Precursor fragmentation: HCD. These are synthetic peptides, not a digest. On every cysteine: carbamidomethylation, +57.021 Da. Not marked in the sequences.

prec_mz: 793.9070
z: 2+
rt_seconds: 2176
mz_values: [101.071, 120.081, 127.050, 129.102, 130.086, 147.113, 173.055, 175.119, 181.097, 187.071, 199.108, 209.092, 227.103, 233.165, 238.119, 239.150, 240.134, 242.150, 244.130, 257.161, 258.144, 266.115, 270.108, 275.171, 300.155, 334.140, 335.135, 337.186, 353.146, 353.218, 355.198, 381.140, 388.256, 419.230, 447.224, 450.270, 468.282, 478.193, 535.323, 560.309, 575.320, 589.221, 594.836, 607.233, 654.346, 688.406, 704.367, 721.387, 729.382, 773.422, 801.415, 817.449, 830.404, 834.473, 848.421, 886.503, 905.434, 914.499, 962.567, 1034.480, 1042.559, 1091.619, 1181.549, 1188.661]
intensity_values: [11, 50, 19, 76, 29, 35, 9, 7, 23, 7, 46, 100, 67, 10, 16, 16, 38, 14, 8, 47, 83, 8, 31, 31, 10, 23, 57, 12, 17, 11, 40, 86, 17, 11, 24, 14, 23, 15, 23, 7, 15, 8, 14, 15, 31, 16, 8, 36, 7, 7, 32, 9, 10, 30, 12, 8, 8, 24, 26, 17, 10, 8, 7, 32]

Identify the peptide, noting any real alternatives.
EPGDPEKLGEFLQK - high, 99%

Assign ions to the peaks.
101.071 is immonium Q; 120.081 is immonium F; 129.102 is y1-18; 130.086 is y1-17; 147.113 is y1; 173.055 is int(GD); 187.071 is int(GE); 199.108 is a2; 209.092 is b2-18; 227.103 is b2; 242.150 is int(LQ); 257.161 is y2-18; 258.144 is y2-17; 266.115 is b3-18; 270.108 is int(PGD); 275.171 is y2; 300.155 is int(LGE); 334.140 is int(GEF); 337.186 is int(PEK-18); 355.198 is int(PEK); 381.140 is b4-18; 388.256 is y3; 447.224 is int(LGEF); 468.282 is int(PEKL); 478.193 is b5-18; 535.323 is y4; 594.836 is y10(2+); 607.233 is b6-18; 654.346 is int(PEKLGE); 704.367 is y6-17; 721.387 is y6; 729.382 is y13(2+); 817.449 is y7-17; 834.473 is y7; 848.421 is b8-18; 905.434 is b9-18; 962.567 is y8; 1034.480 is b10-18; 1091.619 is y9; 1181.549 is b11-18; 1188.661 is y10

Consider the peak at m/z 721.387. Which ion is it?
For m/z 721.387, the assignment is y6: the last 6 residues (GEFLQK), charge 1+.